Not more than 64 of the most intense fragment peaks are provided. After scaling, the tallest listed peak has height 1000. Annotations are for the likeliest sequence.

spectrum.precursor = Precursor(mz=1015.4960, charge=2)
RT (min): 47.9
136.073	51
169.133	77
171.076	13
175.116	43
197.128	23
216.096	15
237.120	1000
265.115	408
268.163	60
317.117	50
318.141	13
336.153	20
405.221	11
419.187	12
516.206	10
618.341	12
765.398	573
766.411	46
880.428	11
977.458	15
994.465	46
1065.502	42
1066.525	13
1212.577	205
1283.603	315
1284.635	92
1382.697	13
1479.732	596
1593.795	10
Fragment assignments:
imm. Y 136.073
PV-CO internal 169.133
y1 175.116
PV internal 197.128
TN internal 216.096
a2 237.120
b2 265.115
PVA internal 268.163
b3-H2O 318.141
b3 336.153
y3 405.221
b4-H2O 419.187
y6 618.341
y7 765.398
y7 iso1 766.411
y8 880.428
y9-NH3 977.458
y9 994.465
y10 1065.502
y11 1212.577
y12 1283.603
y13 1382.697
y14 1479.732
y15 1593.795
Match: TYATNPVAFANDFAAAMVR (high)
Molecular formula: C91H136N24O27S | Calculated mass: 2028.9727 Da | Bonds covered: 14 of 18 | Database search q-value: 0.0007 | Neutral mass: 2028.977 Da | Order not shown by the fragments: T1-Y2, M17-V18

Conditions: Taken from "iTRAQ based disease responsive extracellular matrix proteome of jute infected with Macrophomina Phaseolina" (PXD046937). The analysed material came from Corchorus olitorius. The study asks how the extracellular matrix (cell wall) proteome of jute seedlings changes over time after infection with the stem rot fungus Macrophomina phaseolina. An uninfected control and samples taken at 24, 48 and 96 hours post infection were labelled with iTRAQ 4-plex, pooled, split by SCX into eight fractions and analysed by LC-MS/MS, with four biological replicates described. The sample: run type: fraction series; material: seedling extracellular matrix; extract: CaCl2-extracted cell wall proteins; itraq mix: uninfected control (114), Macrophomina phaseolina infected 24 h (115), 48 h (116), 96 h (117); fraction: SCX fraction 8. Digest: trypsin. Spectra from TripleTOF 6600.